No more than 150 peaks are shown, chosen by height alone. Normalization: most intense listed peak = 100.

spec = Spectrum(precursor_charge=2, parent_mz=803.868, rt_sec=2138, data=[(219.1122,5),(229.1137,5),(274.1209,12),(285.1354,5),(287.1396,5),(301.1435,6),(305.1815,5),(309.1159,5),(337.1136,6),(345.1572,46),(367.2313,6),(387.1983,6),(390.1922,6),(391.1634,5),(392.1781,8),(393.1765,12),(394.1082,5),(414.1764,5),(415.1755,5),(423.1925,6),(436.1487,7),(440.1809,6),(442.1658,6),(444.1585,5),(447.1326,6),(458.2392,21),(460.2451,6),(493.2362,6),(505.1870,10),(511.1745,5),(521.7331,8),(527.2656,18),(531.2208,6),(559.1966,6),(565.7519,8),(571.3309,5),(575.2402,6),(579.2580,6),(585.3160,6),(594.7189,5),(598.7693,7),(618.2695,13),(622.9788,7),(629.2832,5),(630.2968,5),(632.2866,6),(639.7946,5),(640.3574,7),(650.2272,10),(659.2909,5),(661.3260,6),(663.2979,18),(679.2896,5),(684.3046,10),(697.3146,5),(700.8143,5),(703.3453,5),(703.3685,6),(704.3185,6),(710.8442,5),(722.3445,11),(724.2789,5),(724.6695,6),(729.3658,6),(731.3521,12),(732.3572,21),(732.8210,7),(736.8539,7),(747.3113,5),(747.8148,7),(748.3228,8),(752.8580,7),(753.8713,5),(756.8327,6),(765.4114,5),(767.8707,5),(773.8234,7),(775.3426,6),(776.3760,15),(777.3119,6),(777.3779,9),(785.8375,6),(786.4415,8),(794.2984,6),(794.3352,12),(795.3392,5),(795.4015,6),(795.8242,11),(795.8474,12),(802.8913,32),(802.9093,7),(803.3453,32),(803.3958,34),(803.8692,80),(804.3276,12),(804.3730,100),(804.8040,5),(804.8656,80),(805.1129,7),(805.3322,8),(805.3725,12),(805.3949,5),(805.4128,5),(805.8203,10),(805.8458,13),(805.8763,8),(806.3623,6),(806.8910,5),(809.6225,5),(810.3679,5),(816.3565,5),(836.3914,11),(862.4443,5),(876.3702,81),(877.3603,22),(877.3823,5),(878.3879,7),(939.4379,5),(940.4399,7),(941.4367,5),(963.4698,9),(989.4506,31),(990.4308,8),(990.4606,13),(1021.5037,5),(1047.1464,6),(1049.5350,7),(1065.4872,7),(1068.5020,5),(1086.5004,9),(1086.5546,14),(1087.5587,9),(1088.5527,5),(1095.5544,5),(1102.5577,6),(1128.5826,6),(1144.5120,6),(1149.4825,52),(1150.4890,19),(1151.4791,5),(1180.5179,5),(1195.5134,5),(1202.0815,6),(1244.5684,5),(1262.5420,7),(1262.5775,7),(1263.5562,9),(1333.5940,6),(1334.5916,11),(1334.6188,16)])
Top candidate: LC[Carbamidomethyl]ALC[Carbamidomethyl]IGDEQGENK [0.99]
Chemical formula: C64H107N19O25S2
Calculated monoisotopic mass: 1605.7127 Da
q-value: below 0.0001
Species: Homo sapiens
Specificity: one end was not made by the enzyme
Order not shown by the fragments: G7-D8, E9-G11, E12-K14
Fragment matches:
274.1209	b2
345.1572	b3
390.1922	y3
458.2392	b4
505.1870	C[Carbamidomethyl]ALC[Carbamidomethyl] internal
575.2402	y10++
618.2695	b5
704.3185	y6
731.3521	b6
747.3113	y13++
747.8148	y13++ iso1
748.3228	y13++ iso2
876.3702	y8
989.4506	y9
990.4606	y9 iso1
1149.4825	y10
1150.4890	y10 iso1
1244.5684	y11-H2O
1262.5775	y11
1333.5940	y12

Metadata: The origin of the sample is Homo sapiens. Conditions of this sample: material: esophagogastric junction tissue. Proteins were cut into peptides with trypsin. Data acquired on autoflex.